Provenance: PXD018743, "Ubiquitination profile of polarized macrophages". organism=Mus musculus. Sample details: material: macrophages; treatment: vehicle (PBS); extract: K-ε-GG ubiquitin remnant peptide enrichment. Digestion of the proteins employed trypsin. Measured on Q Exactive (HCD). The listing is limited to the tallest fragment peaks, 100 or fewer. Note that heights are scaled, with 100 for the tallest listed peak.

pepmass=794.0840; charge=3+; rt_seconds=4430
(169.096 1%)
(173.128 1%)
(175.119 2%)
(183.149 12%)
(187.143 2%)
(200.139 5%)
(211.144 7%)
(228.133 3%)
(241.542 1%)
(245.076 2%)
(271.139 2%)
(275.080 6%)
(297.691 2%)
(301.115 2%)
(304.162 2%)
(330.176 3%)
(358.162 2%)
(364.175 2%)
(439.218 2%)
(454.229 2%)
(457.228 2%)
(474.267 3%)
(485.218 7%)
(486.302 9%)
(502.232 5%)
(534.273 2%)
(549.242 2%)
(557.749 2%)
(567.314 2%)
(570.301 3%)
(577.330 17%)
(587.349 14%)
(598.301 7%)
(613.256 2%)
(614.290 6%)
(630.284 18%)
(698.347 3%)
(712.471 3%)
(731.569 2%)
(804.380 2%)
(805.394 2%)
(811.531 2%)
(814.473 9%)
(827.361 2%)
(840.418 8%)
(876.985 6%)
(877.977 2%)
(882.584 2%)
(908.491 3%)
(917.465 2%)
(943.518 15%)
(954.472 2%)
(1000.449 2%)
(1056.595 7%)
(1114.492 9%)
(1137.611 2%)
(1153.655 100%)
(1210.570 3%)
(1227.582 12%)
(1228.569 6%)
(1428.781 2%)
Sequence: SK[+114.0429]GDQPLC[+57.0215]NIPIENILAVER [99%]
Theoretical neutral mass: 2379.2216 Da
Mass error: +3.6 ppm
Intensity explained: 78%
Bond coverage: 14 of 19
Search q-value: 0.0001
From protein: Ras GTPase-activating protein 3 (Rasa3, Q60790)
Protein positions: 615-634
Species: Mus musculus
Peak assignments: 175.12 = y1, 183.15 = internal-PL-CO, 200.14 = internal-NI-CO, 211.14 = internal-PL, 228.13 = internal-NI, 275.08 = internal-C[+57.0215]N, 301.12 = internal-GDQ, 304.16 = y2, 330.18 = b2, 364.18 = b6^2+, 454.23 = internal-DQPL, 474.27 = y4, 485.22 = internal-PLC[+57.0215]N, 549.24 = b9-NH3^2+, 557.75 = b9^2+, 567.31 = internal-PIENI, 577.33 = y10^2+, 587.35 = y5, 598.30 = internal-PLC[+57.0215]NI, 613.26 = b5-NH3, 614.29 = b10^2+, 630.28 = b5, 814.47 = y7, 840.42 = b7, 943.52 = y8, 1000.45 = b8, 1056.60 = y9, 1114.49 = b9, 1153.66 = y10, 1227.58 = b10